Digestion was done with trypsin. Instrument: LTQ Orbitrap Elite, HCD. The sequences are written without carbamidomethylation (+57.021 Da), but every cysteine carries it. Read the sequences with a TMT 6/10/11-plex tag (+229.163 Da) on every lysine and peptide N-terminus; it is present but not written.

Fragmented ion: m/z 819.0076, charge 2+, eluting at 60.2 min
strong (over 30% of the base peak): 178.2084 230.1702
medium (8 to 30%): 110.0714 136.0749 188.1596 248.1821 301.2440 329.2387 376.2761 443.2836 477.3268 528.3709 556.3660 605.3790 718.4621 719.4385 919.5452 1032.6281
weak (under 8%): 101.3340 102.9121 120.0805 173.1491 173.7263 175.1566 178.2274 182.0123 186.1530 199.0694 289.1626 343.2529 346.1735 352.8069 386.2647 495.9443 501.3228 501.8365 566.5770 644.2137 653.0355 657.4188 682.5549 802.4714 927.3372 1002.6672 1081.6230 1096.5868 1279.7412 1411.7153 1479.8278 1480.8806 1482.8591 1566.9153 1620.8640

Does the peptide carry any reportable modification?
Negative.

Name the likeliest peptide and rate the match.
VGGIYTVLQTK
Estimated probability: 99%

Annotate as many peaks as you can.
136.0749: imm. Y, 230.1702: cleaved tag, 301.2440: a1, 329.2387: b1, 376.2761: y1, 386.2647: b2, 443.2836: b3, 477.3268: y2, 528.3709: a4, 556.3660: b4, 605.3790: y3, 718.4621: y4, 719.4385: b5, 802.4714: b6-H2O, 919.5452: b7, 1032.6281: b8

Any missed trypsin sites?
Zero missed sites.

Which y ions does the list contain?
y1, y2, y3 and y4.